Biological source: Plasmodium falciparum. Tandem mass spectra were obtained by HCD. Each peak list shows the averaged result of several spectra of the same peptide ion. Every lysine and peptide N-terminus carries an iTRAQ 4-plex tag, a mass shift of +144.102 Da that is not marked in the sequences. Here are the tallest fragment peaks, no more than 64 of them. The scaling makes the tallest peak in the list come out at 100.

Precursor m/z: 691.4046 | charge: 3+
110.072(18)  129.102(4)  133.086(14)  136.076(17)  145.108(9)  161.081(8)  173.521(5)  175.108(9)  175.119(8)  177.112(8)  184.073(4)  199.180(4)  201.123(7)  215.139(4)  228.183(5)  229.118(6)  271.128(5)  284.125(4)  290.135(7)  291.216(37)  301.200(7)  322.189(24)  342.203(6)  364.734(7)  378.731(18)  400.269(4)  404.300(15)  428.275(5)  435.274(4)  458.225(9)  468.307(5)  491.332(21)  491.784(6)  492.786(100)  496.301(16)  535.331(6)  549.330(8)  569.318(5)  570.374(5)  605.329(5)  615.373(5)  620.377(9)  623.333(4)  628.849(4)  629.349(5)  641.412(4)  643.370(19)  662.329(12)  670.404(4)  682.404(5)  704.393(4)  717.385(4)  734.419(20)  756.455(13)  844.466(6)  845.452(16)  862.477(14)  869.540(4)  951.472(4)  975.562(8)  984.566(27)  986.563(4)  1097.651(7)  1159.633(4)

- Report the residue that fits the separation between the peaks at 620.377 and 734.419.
  Here the gap is 114.042, a match for asparagine (N) with its residue mass of 114.043.

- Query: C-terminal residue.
  Lysine, symbol K.

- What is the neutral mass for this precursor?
  It is 2071.192 Da, since (m/z − 1.00728) × 3 gives that value.

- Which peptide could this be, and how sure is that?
  ITHFLIDIIQNESLK (0.99)

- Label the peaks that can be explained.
  110.072 -> imm. H, 145.108 -> cleaved tag, 201.123 -> internal-SL, 229.118 -> internal-ID, 291.216 -> y_1, 322.189 -> b_4(2+), 342.203 -> internal-LID, 378.731 -> b_5(2+), 404.300 -> y_2, 435.274 -> b_6(2+), 468.307 -> a_3, 491.332 -> y_3, 492.786 -> b_7(2+), 496.301 -> b_3, 549.330 -> b_8(2+), 615.373 -> a_4, 620.377 -> y_4, 643.370 -> b_4, 717.385 -> y_5-NH3, 734.419 -> y_5, 756.455 -> b_5, 844.466 -> y_6-H2O, 845.452 -> y_6-NH3, 862.477 -> y_6, 869.540 -> b_6, 975.562 -> y_7, 984.566 -> b_7, 1097.651 -> b_8

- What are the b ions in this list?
  b3, b4, b5, b6, b7 and b8.

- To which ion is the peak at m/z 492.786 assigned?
  m/z 492.786 is b_7(2+): the first 7 residues (ITHFLID), charge 2+.

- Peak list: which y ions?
  y1, y2, y3, y4, y5, y6 and y7.